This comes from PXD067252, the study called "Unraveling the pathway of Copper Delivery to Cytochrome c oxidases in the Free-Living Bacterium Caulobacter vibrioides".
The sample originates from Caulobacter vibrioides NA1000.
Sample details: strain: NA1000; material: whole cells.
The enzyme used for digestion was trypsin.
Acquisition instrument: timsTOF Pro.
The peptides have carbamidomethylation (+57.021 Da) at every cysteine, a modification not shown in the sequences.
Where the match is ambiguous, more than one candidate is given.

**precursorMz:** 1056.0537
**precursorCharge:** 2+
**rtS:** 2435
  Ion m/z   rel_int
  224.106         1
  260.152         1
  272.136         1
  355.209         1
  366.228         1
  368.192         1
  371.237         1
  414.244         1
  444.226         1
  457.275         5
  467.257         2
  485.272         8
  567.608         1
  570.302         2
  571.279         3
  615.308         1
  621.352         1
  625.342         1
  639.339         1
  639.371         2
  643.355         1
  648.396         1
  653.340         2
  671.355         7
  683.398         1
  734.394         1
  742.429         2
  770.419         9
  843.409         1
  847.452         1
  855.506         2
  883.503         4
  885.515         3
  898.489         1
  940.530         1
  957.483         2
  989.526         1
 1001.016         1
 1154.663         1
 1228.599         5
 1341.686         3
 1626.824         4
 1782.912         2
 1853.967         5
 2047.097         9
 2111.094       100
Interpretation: TGVAGVWVIGDVTSGPM[Oxidation]LAHK
Confidence: probable, 90%
Elemental formula: C94H151N25O28S
Monoisotopic mass: 2110.0881 Da
Error: +2.2 ppm
Explained intensity: 79%
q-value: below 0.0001
From protein: Dihydrolipoyl dehydrogenase (CCNA_00346, A0A0H3C3C8)
Protein's organism: Caulobacter vibrioides
Neutral mass: 2110.093 Da
Order not shown by the fragments: T1-V3, G5-V6, D11-V12, T13-L18, A19-K21
What each peak is:
mz,ion
2111.094,precursor
770.419,b8
485.272,b6
671.355,b7
457.275,a6
1228.599,y12
1853.967,y18
883.503,b9
1626.824,y15
1341.686,y13
467.257,b6-18
957.483,y9
1782.912,y17
742.429,a8
855.506,a9
653.340,b7-18
355.209,y3
643.355,a7
940.530,b10
368.192,b5-18